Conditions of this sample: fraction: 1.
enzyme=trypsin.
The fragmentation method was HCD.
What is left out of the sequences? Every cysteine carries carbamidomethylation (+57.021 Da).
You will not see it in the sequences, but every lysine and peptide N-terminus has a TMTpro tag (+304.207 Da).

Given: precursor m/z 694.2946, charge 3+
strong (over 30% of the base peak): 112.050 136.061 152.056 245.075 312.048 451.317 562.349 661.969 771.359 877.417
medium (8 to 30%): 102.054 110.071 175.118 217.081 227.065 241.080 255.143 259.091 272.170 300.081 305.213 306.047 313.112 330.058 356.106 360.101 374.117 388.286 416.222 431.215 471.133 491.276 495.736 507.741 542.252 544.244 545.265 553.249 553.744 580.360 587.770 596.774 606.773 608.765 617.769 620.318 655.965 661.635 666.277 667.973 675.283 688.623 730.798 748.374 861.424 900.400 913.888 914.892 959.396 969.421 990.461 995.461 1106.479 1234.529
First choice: GEEQEHS(ph)EPEEGSPR (secure)
Chemical formula: C75[13C]7H127N22[15N]2O37P; Mass error: -4.2 ppm; Share of listed intensity explained: 30%; Backbone bonds with an ion: 11 of 14; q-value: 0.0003; Observed mass: 2079.862 Da; Residues the ladder does not order: G1-E2, P9-E10, G12-S13
Interpreted peaks: imm. E 102.054, imm. H 110.071, y1 175.118, y2-NH3 255.143, y2 272.170, whole tag 305.213, y4 416.222, b2 491.276, b6++ 507.741, b7-H3PO4++ 542.252, y5 545.265, y10-H3PO4++ 553.744, b8-H3PO4++ 606.773, b3 620.318, precursor-H3PO4+++ 661.635, precursor-NH3+++ 688.623, b4 748.374, y7 771.359, b5 877.417, y8 900.400, y9-H3PO4 969.421, y10-H3PO4 1106.479